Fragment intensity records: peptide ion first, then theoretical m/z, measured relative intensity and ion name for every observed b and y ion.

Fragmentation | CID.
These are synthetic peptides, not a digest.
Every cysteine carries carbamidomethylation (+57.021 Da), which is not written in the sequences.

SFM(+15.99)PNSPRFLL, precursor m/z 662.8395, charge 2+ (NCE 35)
245.1860 1 y2
382.1431 12 b3
472.2716 2 y8++
540.7502 3 b9++
545.7893 63 y9++
548.3555 5 y4
593.2388 3 b5
597.2922 52 b10++
619.3235 2 y10++
645.4083 25 y5
680.2708 6 b6
732.4403 6 y6
846.4832 2 y7
933.4247 2 b8
943.5359 100 y8
1080.4932 3 b9
1090.5714 5 y9

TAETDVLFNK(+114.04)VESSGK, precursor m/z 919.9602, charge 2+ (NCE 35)
291.1663 4 y3
302.1347 3 b3
378.1983 19 y4
403.1823 3 b4
481.7487 8 y8++
507.2409 27 y5
518.2093 11 b5
555.2829 3 y9++
606.3093 25 y6
611.8250 5 y10++
617.2777 13 b6
661.3591 7 y11++
666.8433 2 b11++
718.8726 6 y12++
730.3618 16 b7
731.3646 5 b12++
769.3965 21 y13++
818.3967 1 b14++
833.9178 20 y14++
846.9074 4 b15++
848.4472 22 y7
869.4363 4 y15++
877.4302 21 b8
962.4902 66 y8
991.4731 4 b9
1109.5586 100 y9
1222.6426 87 y10
1233.6110 9 b10
1321.7111 24 y11
1332.6794 16 b11
1436.7380 11 y12
1461.7220 15 b12
1537.7856 6 y13
1548.7540 5 b13
1635.7860 5 b14
1692.8075 2 b15

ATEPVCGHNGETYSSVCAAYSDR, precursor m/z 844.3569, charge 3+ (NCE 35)
290.1459 2 y2
377.1779 13 y3
421.6767 4 y7++
471.2109 2 y8++
498.2558 1 b5
514.7269 1 y9++
540.2413 33 y4
558.2429 3 y10++
576.7405 3 b11++
611.2784 28 y5
627.2644 7 b12++
639.7746 5 y11++
658.2865 1 b6
682.3155 25 y6
690.2985 6 y12++
708.7961 14 b13++
715.3079 1 b7
752.3121 15 b14++
783.3304 2 y14++
795.8281 7 b15++
852.3669 3 b8
925.3776 14 b17++
937.3922 4 y17++
941.4146 19 y8
960.8962 17 b18++
966.4098 1 b9
996.4147 35 b19++
1017.4075 9 y18++
1028.4465 21 y9
1066.9417 2 y19++
1077.9464 20 b20++
1115.4786 100 y10
1121.4624 7 b21++
1152.4739 5 b11
1178.9758 4 b22++
1179.9894 11 y21++
1253.5215 3 b12
1278.5419 4 y11
1379.5896 2 y12
1416.5848 3 b13
1503.6169 1 b14
1689.7173 1 b16

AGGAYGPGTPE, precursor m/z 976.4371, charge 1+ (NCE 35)
477.2092 4 b6
500.2351 20 y5
557.2566 24 y6
631.2834 4 b8
720.3199 15 y7
732.3311 100 b9
791.3570 13 y8
829.3839 9 b10
848.3785 2 y9

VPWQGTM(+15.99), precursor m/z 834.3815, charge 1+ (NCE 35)
267.1009 4 y2
324.1224 12 y3
383.2078 15 b3
452.1810 44 y4
511.2664 97 b4
568.2878 30 b5
638.2603 100 y5
669.3355 62 b6
735.3130 89 y6

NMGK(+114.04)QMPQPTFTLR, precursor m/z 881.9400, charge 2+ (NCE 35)
288.2030 1 y2
303.1122 1 b3
389.2507 9 y3
431.7427 3 y7++
536.3191 6 y4
545.2501 9 b4
545.7893 3 y9++
563.7603 2 b9++
614.2841 2 b10++
637.3668 3 y5
673.3086 9 b5
687.8183 4 b11++
730.8876 4 y11++
734.4196 47 y6
759.3983 29 y12++
794.8842 2 b13++
804.3491 41 b6
824.9185 31 y13++
862.4781 5 y7
901.4019 3 b7
959.5309 100 y8
1029.4604 16 b8
1090.5714 34 y9
1218.6300 24 y10
1227.5609 3 b10
1374.6293 10 b11
1460.7678 1 y11
1475.6770 2 b12
1517.7893 2 y12
1588.7610 6 b13

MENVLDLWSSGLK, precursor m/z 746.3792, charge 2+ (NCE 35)
260.1969 2 y2
261.0904 10 b2
317.2183 6 y3
375.1333 18 b3
404.2504 11 y4
474.2017 24 b4
491.2824 41 y5
559.3162 6 y10++
587.2858 20 b5
616.3377 5 y11++
677.3617 46 y6
680.8590 4 y12++
702.3127 14 b6
790.4457 24 y7
815.3968 15 b7
905.4727 72 y8
1001.4761 19 b8
1018.5568 100 y9
1088.5081 8 b9
1117.6252 13 y10
1175.5402 4 b10
1231.6681 28 y11
1232.5616 15 b11
1345.6456 7 b12
1360.7107 2 y12

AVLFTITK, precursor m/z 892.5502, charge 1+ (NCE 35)
284.1969 21 b3
361.2445 41 y3
431.2653 21 b4
462.2922 75 y4
532.3130 72 b5
609.3607 95 y5
645.3970 36 b6
722.4447 100 y6
746.4447 49 b7
821.5131 7 y7

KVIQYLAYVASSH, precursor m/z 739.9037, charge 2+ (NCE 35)
228.1707 4 b2
243.1088 13 y2
330.1408 21 y3
332.1585 2 y6++
341.2547 12 b3
367.6770 4 y7++
373.2340 2 b6++
401.1779 45 y4
408.7525 6 b7++
424.2191 4 y8++
469.3133 8 b4
490.2842 14 b8++
500.2463 47 y5
505.7507 3 y9++
539.8184 6 b9++
569.7800 3 y10++
575.3370 8 b10++
618.8530 2 b11++
626.3220 15 y11++
632.3766 28 b5
662.3690 3 b12++
663.3097 74 y6
734.3468 6 y7
745.4607 9 b6
816.4978 50 b7
847.4308 75 y8
979.5612 50 b8
1010.4942 100 y9
1078.6295 67 b9
1138.5527 44 y10
1149.6666 53 b10
1236.6987 25 b11
1251.6368 77 y11
1323.7307 51 b12
1350.7052 33 y12